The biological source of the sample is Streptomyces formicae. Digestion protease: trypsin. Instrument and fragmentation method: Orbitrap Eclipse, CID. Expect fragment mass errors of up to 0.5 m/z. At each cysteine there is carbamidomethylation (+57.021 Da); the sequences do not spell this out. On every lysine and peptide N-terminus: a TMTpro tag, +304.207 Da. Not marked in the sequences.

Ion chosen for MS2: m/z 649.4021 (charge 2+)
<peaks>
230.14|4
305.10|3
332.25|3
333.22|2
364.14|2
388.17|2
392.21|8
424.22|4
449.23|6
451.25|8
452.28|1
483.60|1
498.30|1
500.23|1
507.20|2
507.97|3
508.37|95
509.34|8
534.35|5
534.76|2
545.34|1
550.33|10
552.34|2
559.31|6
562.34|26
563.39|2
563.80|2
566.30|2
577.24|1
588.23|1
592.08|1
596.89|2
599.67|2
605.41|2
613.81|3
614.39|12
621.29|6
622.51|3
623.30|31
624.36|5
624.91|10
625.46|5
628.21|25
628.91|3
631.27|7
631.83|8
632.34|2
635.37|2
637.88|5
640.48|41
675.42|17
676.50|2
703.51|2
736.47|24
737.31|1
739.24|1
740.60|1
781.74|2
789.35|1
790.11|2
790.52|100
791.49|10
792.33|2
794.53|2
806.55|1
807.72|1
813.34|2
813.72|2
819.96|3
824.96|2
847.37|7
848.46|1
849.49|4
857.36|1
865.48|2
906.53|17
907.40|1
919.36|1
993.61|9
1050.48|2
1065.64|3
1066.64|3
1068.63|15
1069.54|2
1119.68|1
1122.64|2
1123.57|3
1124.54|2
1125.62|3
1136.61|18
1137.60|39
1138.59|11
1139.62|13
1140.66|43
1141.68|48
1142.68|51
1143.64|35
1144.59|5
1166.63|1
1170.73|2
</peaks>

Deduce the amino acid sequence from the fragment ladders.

The precursor's neutral mass is 1296.790 Da, given m/z 649.4021 and charge 2+.

Beginning at water plus a proton (19.018), read the y ions from the C-terminus:
y1 451.25: +432.23 = K(+304.21)
y2 508.37: +57.12 = G
y3 623.30: +114.93 = D
y4 736.47: +113.17 = L/I
y5 849.49: +113.02 = L/I
y6 906.53: +57.04 = G
Step from the last y ion to MH+: 391.27 = S with the terminal +304.21

For the b series, read from the N-terminus and start from a proton (1.007):
b1 392.21: +391.20 = S with the terminal +304.21
b2 449.23: +57.02 = G
b3 562.34: +113.11 = L/I
b4 675.42: +113.08 = L/I
b5 790.52: +115.10 = D
b6 847.37: +56.85 = G
From the final b ion to the full peptide (MH+, water subtracted): 432.42 = K(+304.21)

The sequence assigned to this spectrum is SGILDGK, and its computed mass is 1296.790 Da. Telling L from I takes more than these masses.

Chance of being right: 99%
Fragment matches: 790.52 b5 | 508.37 y2 | 640.48 prec-H2O^2 | 623.30 y3 | 562.34 b3 | 736.47 y4 | 675.42 b4 | 906.53 y6 | 791.49 b5 isotope | 451.25 y1 | 392.21 b1 | 509.34 y2 isotope | 847.37 b6 | 449.23 b2 | 534.35 a3 | 624.36 y3 isotope | 849.49 y5 | 563.39 b3 isotope | 676.50 b4 isotope | 605.41 y3-H2O | 737.31 y4 isotope | 907.40 y6 isotope | 452.28 y1 isotope | 848.46 b6 isotope